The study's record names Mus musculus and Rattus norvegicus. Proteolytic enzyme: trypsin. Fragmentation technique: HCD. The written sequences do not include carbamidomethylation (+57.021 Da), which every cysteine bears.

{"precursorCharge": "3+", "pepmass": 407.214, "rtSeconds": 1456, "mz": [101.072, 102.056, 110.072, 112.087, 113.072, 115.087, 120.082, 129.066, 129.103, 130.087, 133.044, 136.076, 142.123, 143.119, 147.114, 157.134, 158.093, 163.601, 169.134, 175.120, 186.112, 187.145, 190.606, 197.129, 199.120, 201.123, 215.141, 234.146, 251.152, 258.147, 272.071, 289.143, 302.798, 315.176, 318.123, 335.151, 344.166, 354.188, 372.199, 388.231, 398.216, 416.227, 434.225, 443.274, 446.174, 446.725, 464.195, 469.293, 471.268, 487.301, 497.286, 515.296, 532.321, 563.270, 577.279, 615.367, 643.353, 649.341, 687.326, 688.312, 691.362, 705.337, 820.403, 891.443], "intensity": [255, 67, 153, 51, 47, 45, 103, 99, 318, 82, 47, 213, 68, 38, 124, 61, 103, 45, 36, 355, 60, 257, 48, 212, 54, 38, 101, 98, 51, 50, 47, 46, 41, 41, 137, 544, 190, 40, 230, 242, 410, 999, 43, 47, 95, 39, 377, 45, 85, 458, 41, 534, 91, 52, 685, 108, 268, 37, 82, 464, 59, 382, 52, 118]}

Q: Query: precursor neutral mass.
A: The m/z less the proton mass (1.00728), all multiplied by 3, is 1218.620 Da.

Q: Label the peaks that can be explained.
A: 175.120 is y1 +R, 335.151 is y2 +C, 464.195 is y3 +E, 577.279 is y4 +L, 289.143 is y4²⁺, 705.337 is y5 +Q, 315.176 is b3 +RGT, 158.093 is b3²⁺, 416.227 is b4 +T, 515.296 is b5 +V, 643.353 is b6 +Q, 318.123 is y2-NH3, 687.326 is y5-H2O, 688.312 is y5-NH3, 344.166 is y5-H2O²⁺, 398.216 is b4-H2O, 497.286 is b5-H2O, 388.231 is a4, 487.301 is a5, 201.123 is int TV, 101.072 is Imm-Q, 102.056 is Imm-E, 112.087 is Imm-R-NH3, 133.044 is Imm-C(cam)

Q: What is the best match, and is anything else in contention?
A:
1) RGTTVQLECR (very strong, 99%)
Probably mixed in: LTIAEKEAESK, 3+, precursor 406.89. Ions: 147.114 is y1, 215.141 is b2, 234.146 is y2, 434.225 is y4, 563.270 is y5, 691.362 is y6, 820.403 is y7, 891.443 is y8